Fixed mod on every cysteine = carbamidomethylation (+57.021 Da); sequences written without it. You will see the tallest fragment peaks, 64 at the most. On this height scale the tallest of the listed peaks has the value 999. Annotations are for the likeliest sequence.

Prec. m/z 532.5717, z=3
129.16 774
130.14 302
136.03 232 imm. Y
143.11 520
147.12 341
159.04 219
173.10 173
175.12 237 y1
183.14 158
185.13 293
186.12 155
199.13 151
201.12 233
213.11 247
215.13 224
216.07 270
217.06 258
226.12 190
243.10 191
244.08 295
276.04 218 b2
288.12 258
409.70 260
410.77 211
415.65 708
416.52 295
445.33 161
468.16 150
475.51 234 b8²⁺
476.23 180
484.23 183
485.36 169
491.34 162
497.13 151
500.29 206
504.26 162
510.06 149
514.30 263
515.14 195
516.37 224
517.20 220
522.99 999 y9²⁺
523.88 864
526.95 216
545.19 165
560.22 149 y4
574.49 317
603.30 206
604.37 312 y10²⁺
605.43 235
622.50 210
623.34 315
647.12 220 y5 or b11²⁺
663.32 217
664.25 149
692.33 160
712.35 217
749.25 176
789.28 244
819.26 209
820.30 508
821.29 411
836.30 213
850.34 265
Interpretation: DCLYPDGKSPCQR (fairly confident)
Chemical formula: C65H102N20O23S2
Monoisotopic mass: 1594.6868 Da
Error: +4.0 ppm
Matched intensity: 15%
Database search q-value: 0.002
Protein match: Uncharacterized protein (A0A913YQH4)
Location: 1397-1409

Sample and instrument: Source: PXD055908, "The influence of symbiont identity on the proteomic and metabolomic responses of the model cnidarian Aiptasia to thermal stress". Organism of origin: Exaiptasia diaphana. Conditions of this sample: material: host tissue fraction (symbionts removed). Proteolysis was carried out with trypsin. The instrument was Orbitrap Fusion Lumos, and the fragmentation method was HCD. Fragments were measured at unit resolution, so match them within 0.5 m/z.